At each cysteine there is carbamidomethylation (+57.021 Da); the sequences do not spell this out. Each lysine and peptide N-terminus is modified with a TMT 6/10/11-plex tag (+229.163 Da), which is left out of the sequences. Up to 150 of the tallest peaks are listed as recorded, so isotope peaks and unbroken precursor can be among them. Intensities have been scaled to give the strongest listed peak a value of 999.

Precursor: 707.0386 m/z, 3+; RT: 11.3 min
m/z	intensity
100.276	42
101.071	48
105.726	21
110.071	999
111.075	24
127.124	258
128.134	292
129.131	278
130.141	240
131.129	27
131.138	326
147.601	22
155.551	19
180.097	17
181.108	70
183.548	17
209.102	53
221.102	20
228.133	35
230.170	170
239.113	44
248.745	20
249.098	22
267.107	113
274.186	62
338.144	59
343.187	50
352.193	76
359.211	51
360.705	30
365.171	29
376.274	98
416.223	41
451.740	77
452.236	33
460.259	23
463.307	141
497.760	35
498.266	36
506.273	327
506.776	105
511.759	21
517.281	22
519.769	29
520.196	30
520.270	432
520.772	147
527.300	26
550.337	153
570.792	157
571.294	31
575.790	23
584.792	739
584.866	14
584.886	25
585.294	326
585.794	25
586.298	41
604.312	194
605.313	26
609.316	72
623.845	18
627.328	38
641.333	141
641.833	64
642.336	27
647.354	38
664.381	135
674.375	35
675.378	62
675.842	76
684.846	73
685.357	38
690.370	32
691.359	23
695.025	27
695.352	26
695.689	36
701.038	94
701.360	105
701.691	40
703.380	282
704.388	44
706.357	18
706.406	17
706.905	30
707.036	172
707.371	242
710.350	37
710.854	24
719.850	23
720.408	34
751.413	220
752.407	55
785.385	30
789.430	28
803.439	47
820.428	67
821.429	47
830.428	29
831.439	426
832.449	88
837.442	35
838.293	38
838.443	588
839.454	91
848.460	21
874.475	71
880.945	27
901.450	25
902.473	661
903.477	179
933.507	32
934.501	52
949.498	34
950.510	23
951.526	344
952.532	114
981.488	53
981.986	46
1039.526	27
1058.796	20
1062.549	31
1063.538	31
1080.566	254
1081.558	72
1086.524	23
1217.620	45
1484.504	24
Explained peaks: y1+ (376.274), y2+ (463.307), y3+ (550.337), y4+ (664.381), y5+ (751.413), y6+ (838.443), y7+ (951.526), y8+ (1080.566), y9+ (1217.620), y9++ (609.316), y14++ (830.428), y15++ (880.945), b1+ (359.211), b2+ (460.259), b3+ (517.281), b4+ (604.312), b5+ (703.380), b6+ (831.439), b7+ (902.473), b8+ (1039.526), b8++ (520.270), b9++ (584.792), b10++ (641.333), b11++ (684.846), b13++ (785.385), y4-NH3+ (647.354), y6-H2O+ (820.428), y7-NH3+ (934.501), y8-H2O+ (1062.549), y8-NH3+ (1063.538), b8-NH3++ (511.759), b9-H2O++ (575.790), b11-H2O++ (675.842), b12-NH3++ (719.850), a6+ (803.439), a7+ (874.475), prec-H2O+++ (701.038), prec-NH3+++ (701.360), prec+++ (707.036), int AH-CO (181.108), int AH (209.102), int VQ (228.133), int HE-CO (239.113), int HE-H2O (249.098), int HE (267.107), int AHE (338.144), Q immonium (101.071), H immonium (110.071), tag ion (230.170), reporter (127.124), reporter (128.134), reporter (129.131), reporter (130.141), reporter (131.138), H immonium 13C (111.075), b8++ 13C (520.772), b9++ 13C (585.294), b9++ 13C2 (585.794), b4+ 13C (605.313), b10++ 13C (641.833), b10++ 13C2 (642.336), prec-NH3+++ 13C (701.691), b5+ 13C (704.388), prec+++ 13C (707.371), y6-H2O+ 13C (821.429), b6+ 13C (832.449), b7+ 13C (903.477), y7+ 13C (952.532)
Matches: {"ETGSVQAHEISSNSSK": "99%"}
Modified residues: only the fixed ones | Matched intensity: 80% | Cleavages seen: 15 of 15 | Protein match: [histone H3]-lysine(36) N-trimethyltransferase (SETD2, A0A8V1ABI1) | Location: 1442-1457 | Measured neutral mass: 2118.094 Da

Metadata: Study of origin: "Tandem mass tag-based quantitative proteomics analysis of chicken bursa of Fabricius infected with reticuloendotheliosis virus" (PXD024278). Source organism: Gallus gallus. The sample: strain: specific-pathogen-free chicken; material: bursa of Fabricius; fraction: 5. The digesting enzyme was trypsin. MS/MS on Q Exactive Plus, fragmentation by HCD.